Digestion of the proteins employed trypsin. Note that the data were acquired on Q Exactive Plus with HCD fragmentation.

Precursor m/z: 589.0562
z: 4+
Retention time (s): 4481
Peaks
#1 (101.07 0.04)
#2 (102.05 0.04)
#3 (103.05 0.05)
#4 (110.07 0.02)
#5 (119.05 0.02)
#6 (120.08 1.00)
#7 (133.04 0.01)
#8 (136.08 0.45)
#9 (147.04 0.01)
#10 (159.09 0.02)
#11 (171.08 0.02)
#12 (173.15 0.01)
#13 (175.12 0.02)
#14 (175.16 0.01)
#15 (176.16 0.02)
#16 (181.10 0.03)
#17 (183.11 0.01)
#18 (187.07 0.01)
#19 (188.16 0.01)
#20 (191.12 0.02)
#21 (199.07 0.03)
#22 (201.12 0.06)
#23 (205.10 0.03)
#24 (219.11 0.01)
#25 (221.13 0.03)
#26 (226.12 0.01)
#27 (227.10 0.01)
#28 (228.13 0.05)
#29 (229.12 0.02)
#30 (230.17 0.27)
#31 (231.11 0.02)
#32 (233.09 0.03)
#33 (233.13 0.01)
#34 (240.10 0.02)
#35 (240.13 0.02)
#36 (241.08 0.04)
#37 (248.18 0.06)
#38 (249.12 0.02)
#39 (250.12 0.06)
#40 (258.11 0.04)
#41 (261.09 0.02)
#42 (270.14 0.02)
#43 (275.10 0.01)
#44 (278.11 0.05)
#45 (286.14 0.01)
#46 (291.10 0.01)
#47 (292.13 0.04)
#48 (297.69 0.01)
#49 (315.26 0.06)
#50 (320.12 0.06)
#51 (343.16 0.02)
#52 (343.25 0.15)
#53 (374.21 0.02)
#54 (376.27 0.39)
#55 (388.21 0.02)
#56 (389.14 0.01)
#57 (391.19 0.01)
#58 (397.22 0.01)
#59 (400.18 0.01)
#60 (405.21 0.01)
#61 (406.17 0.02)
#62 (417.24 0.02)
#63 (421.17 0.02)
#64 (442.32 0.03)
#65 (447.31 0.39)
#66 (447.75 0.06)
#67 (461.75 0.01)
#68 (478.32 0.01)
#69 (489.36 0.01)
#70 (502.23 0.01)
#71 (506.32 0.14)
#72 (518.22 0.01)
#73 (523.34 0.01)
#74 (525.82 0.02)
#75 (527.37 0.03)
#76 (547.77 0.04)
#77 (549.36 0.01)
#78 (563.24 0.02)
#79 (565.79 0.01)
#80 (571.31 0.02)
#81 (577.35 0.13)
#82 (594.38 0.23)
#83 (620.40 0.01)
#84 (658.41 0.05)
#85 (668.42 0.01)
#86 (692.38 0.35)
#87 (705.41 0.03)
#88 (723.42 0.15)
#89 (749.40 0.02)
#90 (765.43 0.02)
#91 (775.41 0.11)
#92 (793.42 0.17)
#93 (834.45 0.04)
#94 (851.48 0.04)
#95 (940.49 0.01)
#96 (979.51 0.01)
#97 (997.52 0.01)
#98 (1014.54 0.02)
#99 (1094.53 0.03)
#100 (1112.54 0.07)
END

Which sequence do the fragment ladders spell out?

Precursor (4+) at m/z 589.0562: neutral mass 2352.196 Da.

From the C-terminus, the y series, with water plus one proton (19.018) as its origin:
y1 376.27: +357.25 = K(+229.16)
y2 447.31: +71.04 = A
y3 594.38: +147.07 = F
y4 723.42: +129.04 = E
y5 851.48: +128.06 = Q
y6 1014.54: +163.06 = Y
From the last y ion to the whole peptide (MH+): 1338.66 = a gap, left open

Take a proton (1.007) as the start and read the b series from the N-terminus:
b1 343.25: +342.24 = L/I with the terminal +229.16
b2 506.32: +163.07 = Y
b3 577.35: +71.03 = A
b4 692.38: +115.03 = D
b5 793.42: +101.04 = T
b6 940.49: +147.07 = F
b7 997.52: +57.03 = G
b8 1112.54: +115.02 = D

The complement of y 1014.54 lies 227.13 from b 1112.54: a gap (could be A + R, or L/I + N, or Q + V, in either order)

Putting the steps together: (+229.16)-LYADTFGD{227.13}YQEFAK(+229.16). This is not a full sequence. I and L are not distinguished.

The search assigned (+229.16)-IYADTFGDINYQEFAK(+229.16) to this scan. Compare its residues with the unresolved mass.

IN accounts for the 227.13 gap (calc. 227.127).
The whole peptide comes to 2352.204 Da, against 2352.196 measured.

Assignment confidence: high
Fragment matches: 120.08 is imm. F, 136.08 is imm. Y, 376.27 is y1, 447.31 is y2, 692.38 is b4, 230.17 is cleaved tag, 594.38 is y3, 793.42 is b5, 723.42 is y4, 343.25 is b1, 506.32 is b2, 577.35 is b3, 775.41 is b5-18, 1112.54 is b8, 320.12 is internal-FGD, 250.12 is internal-NY-28, 315.26 is a1, 201.12 is internal-DI-28, 228.13 is internal-IN, 278.11 is internal-NY, 101.07 is imm. Q, 292.13 is internal-YQ, 258.11 is internal-QE, 102.05 is imm. E, 851.48 is y5, 834.45 is y5-17, 1094.53 is b8-18, 205.10 is internal-FG, 705.41 is y4-18, 221.13 is internal-TF-28, 231.11 is internal-TF-18, 229.12 is internal-DI, 765.43 is a5, 421.17 is internal-YQE, 417.24 is y5-18^2+, 191.12 is internal-FA-28, 240.10 is internal-QE-18, 249.12 is internal-TF, 406.17 is internal-NYQ, 343.16 is internal-DIN, 1014.54 is y6, 549.36 is a3, 286.14 is internal-GDI, 219.11 is internal-FA, 187.07 is internal-AD, 478.32 is a2, 297.69 is y3^2+, 940.49 is b6, 400.18 is internal-GDIN, 391.19 is internal-INY, 997.52 is b7, 979.51 is b7-18